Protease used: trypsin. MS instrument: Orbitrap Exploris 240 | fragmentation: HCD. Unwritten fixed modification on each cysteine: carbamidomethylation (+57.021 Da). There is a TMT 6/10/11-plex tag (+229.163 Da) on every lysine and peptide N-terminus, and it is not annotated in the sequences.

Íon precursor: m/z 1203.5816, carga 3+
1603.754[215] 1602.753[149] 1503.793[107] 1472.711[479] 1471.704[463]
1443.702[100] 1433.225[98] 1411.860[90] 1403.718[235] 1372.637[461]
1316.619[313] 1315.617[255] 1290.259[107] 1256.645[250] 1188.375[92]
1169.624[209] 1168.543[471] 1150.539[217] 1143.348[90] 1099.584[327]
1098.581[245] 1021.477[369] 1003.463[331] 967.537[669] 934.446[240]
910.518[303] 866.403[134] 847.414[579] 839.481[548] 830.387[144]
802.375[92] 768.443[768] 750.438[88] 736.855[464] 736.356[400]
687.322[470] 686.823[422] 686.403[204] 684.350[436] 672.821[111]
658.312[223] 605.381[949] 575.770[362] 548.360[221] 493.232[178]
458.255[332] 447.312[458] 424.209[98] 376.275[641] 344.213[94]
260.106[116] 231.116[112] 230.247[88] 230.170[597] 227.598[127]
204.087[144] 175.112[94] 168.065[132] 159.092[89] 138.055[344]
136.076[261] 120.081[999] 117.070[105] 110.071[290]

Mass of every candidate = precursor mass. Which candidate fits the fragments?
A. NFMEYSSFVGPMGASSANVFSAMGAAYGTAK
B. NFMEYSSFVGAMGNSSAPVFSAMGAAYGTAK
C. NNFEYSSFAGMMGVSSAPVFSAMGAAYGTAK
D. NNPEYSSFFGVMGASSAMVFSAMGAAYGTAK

Selected: D, NNPEYSSFFGVMGASSAMVFSAMGAAYGTAK. Matched b and y ions stand at 13 for A, 13 for B, 14 for C and 23 for D.

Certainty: secure
Identified fragments:
* 120.081 = imm F
* 136.076 = imm Y
* 230.170 = whole tag
* 231.116 = internal VM
* 260.106 = internal MGA
* 344.213 = b1
* 376.275 = y1
* 447.312 = y2
* 458.255 = b2
* 548.360 = y3
* 605.381 = y4
* 684.350 = b4
* 750.438 = y5-H2O
* 768.443 = y5
* 830.387 = b5-NH3
* 839.481 = y6
* 847.414 = b5
* 910.518 = y7
* 934.446 = b6
* 967.537 = y8
* 1003.463 = b7-H2O
* 1021.477 = b7
* 1098.581 = y9
* 1099.584 = y9 isotope
* 1150.539 = b8-H2O
* 1168.543 = b8
* 1169.624 = y10
* 1256.645 = y11
* 1315.617 = b9
* 1316.619 = b9 isotope
* 1372.637 = b10
* 1403.718 = y12
* 1443.702 = a11
* 1471.704 = b11
* 1472.711 = b11 isotope
* 1602.753 = b12
* 1603.754 = b12 isotope